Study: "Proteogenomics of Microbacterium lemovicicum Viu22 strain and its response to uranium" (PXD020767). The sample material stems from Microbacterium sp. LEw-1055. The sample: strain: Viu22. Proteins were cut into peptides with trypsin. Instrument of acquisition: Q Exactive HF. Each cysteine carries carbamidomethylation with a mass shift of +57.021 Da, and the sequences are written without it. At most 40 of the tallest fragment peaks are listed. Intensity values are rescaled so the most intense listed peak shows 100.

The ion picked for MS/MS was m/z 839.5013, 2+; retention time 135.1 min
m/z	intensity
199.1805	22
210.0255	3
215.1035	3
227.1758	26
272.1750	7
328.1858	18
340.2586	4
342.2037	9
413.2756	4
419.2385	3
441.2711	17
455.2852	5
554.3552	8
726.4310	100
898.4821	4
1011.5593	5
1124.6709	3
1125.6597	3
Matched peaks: {"272.1750": "y2+ +PR", "419.2385": "y3+ +F", "726.4310": "y6+ +PPL", "898.4821": "y8+ +GD", "1011.5593": "y9+ +L", "227.1758": "b2+ +LI", "340.2586": "b3+ +L", "455.2852": "b4+ +D", "554.3552": "b5+ +V", "199.1805": "a2+", "215.1035": "int. DV", "328.1858": "int. LDV", "342.2037": "int. ILD", "441.2711": "int. ILDV"}
Interpretation: LILDVLLGDPPLFPR [0.99]
Theoretical neutral mass: 1676.9865 Da; Bond coverage: 9 of 14; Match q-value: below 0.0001; Stretches of unproven order: G8-D9, P10-L12, P14-R15